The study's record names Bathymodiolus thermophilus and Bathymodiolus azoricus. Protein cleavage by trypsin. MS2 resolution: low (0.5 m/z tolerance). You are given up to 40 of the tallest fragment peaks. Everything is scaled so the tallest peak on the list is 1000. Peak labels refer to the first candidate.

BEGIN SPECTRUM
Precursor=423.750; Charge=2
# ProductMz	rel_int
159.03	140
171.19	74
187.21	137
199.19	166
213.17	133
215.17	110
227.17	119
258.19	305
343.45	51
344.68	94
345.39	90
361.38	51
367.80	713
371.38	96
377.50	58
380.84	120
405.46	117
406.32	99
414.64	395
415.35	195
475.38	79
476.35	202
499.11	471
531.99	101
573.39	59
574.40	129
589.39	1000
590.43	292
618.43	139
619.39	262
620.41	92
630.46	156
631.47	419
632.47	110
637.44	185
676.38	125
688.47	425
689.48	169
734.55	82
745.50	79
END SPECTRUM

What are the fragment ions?
159.03 -> b2 | 258.19 -> b3 | 344.68 -> y6^2 | 361.38 -> y3 | 371.38 -> b4 | 414.64 -> precursor-18^2 | 476.35 -> y4 | 589.39 -> y5 | 590.43 -> y5+i | 688.47 -> y6 | 689.48 -> y6+i | 745.50 -> y7

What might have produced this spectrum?
* TGVIDITK	99%

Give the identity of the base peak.
That peak, m/z 589.39, is y5: the last 5 residues (IDITK), charge 1+.

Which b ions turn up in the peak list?
b2, b3 and b4.